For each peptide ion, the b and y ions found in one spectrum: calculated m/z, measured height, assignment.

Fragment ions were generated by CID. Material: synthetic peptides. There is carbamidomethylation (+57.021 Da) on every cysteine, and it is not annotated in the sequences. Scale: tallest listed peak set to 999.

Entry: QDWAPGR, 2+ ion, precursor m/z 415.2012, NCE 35
moz=175.119; rel_int=70; assignment=y1
moz=232.140; rel_int=40; assignment=y2
moz=244.093; rel_int=70; assignment=b2
moz=293.658; rel_int=100; assignment=y5++
moz=329.193; rel_int=999; assignment=y3
moz=351.172; rel_int=180; assignment=y6++
moz=400.230; rel_int=170; assignment=y4
moz=430.172; rel_int=40; assignment=b3
moz=501.209; rel_int=40; assignment=b4
moz=586.310; rel_int=170; assignment=y5
moz=655.283; rel_int=30; assignment=b6

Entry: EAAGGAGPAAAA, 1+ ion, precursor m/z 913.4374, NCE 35
moz=400.219; rel_int=130; assignment=y5
moz=457.241; rel_int=190; assignment=y6
moz=514.226; rel_int=20; assignment=b7
moz=528.278; rel_int=50; assignment=y7
moz=585.299; rel_int=90; assignment=y8
moz=611.278; rel_int=50; assignment=b8
moz=642.321; rel_int=130; assignment=y9
moz=682.315; rel_int=170; assignment=b9
moz=713.358; rel_int=190; assignment=y10
moz=753.353; rel_int=859; assignment=b10
moz=824.390; rel_int=999; assignment=b11

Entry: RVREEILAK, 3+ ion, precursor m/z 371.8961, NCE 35
moz=147.113; rel_int=120; assignment=y1
moz=206.643; rel_int=20; assignment=b3++
moz=218.150; rel_int=40; assignment=y2
moz=271.164; rel_int=20; assignment=b4++
moz=331.234; rel_int=30; assignment=y3
moz=335.685; rel_int=200; assignment=b5++
moz=392.227; rel_int=240; assignment=b6++
moz=444.318; rel_int=50; assignment=y4
moz=448.769; rel_int=999; assignment=b7++
moz=484.288; rel_int=589; assignment=b8++

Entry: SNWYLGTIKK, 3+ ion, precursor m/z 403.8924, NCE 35
moz=147.113; rel_int=20; assignment=y1
moz=202.082; rel_int=180; assignment=b2
moz=245.173; rel_int=20; assignment=y4++
moz=273.684; rel_int=60; assignment=y5++
moz=275.208; rel_int=10; assignment=y2
moz=330.226; rel_int=140; assignment=y6++
moz=388.292; rel_int=70; assignment=y3
moz=489.340; rel_int=20; assignment=y4
moz=504.797; rel_int=999; assignment=y8++
moz=532.282; rel_int=20; assignment=b9++
moz=546.361; rel_int=70; assignment=y5
moz=551.225; rel_int=20; assignment=b4
moz=561.819; rel_int=110; assignment=y9++
moz=659.445; rel_int=30; assignment=y6

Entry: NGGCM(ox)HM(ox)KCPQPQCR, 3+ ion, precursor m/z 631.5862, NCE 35
moz=335.150; rel_int=29; assignment=y2
moz=393.190; rel_int=143; assignment=y6++
moz=463.208; rel_int=14; assignment=y3
moz=473.205; rel_int=71; assignment=y7++
moz=474.678; rel_int=71; assignment=b8++
moz=536.159; rel_int=14; assignment=b5
moz=537.253; rel_int=100; assignment=y8++
moz=554.693; rel_int=171; assignment=b9++
moz=560.261; rel_int=657; assignment=y4
moz=603.220; rel_int=57; assignment=b10++
moz=610.770; rel_int=999; assignment=y9++
moz=667.249; rel_int=228; assignment=b11++
moz=673.218; rel_int=57; assignment=b6
moz=679.300; rel_int=71; assignment=y10++
moz=688.320; rel_int=29; assignment=y5
moz=715.775; rel_int=14; assignment=b12++
moz=752.817; rel_int=57; assignment=y11++
moz=785.372; rel_int=542; assignment=y6
moz=820.253; rel_int=29; assignment=b7
moz=832.833; rel_int=29; assignment=y12++
moz=859.820; rel_int=29; assignment=b14++
moz=861.344; rel_int=57; assignment=y13++
moz=889.854; rel_int=14; assignment=y14++
moz=945.403; rel_int=71; assignment=y7
moz=948.348; rel_int=43; assignment=b8

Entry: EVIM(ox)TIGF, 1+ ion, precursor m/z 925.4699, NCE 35
moz=489.238; rel_int=100; assignment=b4
moz=584.275; rel_int=120; assignment=y5
moz=590.285; rel_int=300; assignment=b5
moz=697.359; rel_int=100; assignment=y6
moz=703.370; rel_int=999; assignment=b6
moz=760.391; rel_int=340; assignment=b7